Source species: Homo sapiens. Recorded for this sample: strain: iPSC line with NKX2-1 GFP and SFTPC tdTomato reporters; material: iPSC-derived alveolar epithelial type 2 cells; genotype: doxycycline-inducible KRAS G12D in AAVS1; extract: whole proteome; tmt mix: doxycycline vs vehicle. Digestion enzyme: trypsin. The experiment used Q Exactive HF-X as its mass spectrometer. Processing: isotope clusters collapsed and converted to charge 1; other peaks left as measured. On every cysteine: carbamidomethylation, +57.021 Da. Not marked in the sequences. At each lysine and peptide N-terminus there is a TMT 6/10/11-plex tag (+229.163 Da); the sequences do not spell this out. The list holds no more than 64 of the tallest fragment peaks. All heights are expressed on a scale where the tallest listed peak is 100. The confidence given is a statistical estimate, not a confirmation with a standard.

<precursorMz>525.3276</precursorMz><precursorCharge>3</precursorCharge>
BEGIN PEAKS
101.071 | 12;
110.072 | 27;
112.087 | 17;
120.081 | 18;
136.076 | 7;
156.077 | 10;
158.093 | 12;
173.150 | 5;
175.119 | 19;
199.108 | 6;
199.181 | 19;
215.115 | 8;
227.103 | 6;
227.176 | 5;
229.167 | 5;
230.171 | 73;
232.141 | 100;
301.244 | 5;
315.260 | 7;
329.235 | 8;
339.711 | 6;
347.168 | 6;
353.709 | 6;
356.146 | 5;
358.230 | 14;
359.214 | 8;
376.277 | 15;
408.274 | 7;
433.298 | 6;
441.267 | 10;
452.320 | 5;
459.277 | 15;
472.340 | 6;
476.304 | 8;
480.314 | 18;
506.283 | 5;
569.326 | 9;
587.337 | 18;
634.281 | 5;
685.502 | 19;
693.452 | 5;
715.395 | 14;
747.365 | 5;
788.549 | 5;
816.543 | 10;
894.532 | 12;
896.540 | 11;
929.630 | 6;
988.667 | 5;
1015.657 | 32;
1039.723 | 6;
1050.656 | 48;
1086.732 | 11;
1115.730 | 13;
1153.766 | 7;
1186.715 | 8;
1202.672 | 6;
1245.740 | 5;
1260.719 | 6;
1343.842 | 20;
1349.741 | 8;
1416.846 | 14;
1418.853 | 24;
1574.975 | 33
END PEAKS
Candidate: VKELSVIDGR
Probability correct: 99%
Modifications: only the fixed ones; Formula: C64[13C]8H126N16[15N]2O20; Explained intensity: 33%; Cleavages seen: 6 of 9; Measured neutral mass: 1572.961 Da; Order not shown by the fragments: K2-E3, L4-S5, V6-I7
Annotated peaks: Imm-R-17 at 112.09; y1-17 at 158.09; y1 at 175.12; y2-17 at 215.12; whole tag at 230.17; y2 at 232.14; a1 at 301.24; y3 at 347.17; b3^2+ at 408.27; b5 at 1015.66; y9 at 1245.74